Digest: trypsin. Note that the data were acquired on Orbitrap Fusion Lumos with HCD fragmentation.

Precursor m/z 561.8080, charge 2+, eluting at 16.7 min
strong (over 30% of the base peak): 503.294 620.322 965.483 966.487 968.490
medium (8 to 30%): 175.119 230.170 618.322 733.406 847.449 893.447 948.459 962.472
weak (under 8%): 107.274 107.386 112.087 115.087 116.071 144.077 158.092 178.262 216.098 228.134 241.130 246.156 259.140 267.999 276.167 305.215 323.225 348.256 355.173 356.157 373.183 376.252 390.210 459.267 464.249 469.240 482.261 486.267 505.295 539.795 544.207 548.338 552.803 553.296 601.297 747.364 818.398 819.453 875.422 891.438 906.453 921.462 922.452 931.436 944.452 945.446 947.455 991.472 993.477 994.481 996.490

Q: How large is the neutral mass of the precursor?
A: By the relation M = (m/z − 1.00728) × 2, M is 1121.601 Da.

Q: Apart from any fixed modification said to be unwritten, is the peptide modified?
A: Yes, the peptide has a TMTpro tag on the N-terminus.

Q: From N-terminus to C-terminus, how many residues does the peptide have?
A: It contains 7 residues.

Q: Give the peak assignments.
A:
m/z 112.087: immonium R-NH3
m/z 158.092: y1-NH3
m/z 175.119: y1
m/z 259.140: y2-NH3
m/z 276.167: y2
m/z 305.215: tag ion
m/z 348.256: a1
m/z 373.183: y3-NH3
m/z 376.252: b1
m/z 390.210: y3
m/z 486.267: y4-NH3
m/z 503.294: y4
m/z 505.295: b2
m/z 552.803: prec-H2O(2+)
m/z 553.296: prec-NH3(2+)
m/z 601.297: y5-NH3
m/z 618.322: y5
m/z 620.322: b3
m/z 733.406: b4
m/z 747.364: y6
m/z 819.453: a5
m/z 847.449: b5

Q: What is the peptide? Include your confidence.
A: (tmtpro)-AEDLNTR (confidence 99%)

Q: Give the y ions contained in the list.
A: y1, y2, y3, y4, y5 and y6.

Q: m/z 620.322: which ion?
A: m/z 620.322 is assigned as b3, that is, the first 3 residues (AED), charge 1+.

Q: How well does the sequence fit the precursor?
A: That is an error of +1.2 ppm, since the calculated m/z is 561.8073.